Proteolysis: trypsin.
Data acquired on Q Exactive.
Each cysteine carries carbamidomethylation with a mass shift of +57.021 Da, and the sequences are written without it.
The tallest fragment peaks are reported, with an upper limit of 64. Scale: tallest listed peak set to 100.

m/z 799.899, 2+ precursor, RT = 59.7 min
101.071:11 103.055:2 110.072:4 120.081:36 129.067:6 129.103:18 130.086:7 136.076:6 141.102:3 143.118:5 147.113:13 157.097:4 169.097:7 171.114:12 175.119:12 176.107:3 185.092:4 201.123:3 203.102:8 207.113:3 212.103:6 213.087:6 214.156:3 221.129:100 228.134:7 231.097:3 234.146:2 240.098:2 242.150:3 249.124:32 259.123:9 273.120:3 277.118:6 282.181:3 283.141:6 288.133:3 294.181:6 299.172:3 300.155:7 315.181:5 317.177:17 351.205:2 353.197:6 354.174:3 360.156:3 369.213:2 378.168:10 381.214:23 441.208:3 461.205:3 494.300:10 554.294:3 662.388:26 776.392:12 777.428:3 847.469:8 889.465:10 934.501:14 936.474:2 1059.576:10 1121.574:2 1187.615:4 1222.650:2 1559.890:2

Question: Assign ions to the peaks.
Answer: 147.113: y1 +K | 294.181: y2 +F | 381.214: y3 +S | 494.300: y4 +I | 662.388: y6 +PA | 847.469: y8 +AN | 934.501: y9 +S | 249.124: b2 +TF | 378.168: b3 +E | 129.103: y1-18 | 130.086: y1-17 | 360.156: b3-18 | 461.205: b4-18 | 221.129: a2 | 141.102: internal-PA-28 | 169.097: internal-PA | 201.123: internal-IS | 203.102: internal-ET-28 | 212.103: internal-NP | 213.087: internal-ET-18 | 231.097: internal-ET | 273.120: internal-SAN | 277.118: internal-FE | 282.181: internal-PAI | 283.141: internal-ANP | 288.133: internal-TW | 369.213: internal-PAIS | 120.081: immonium F

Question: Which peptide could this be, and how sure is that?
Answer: TFETWSANPAISFK (confidence 99%)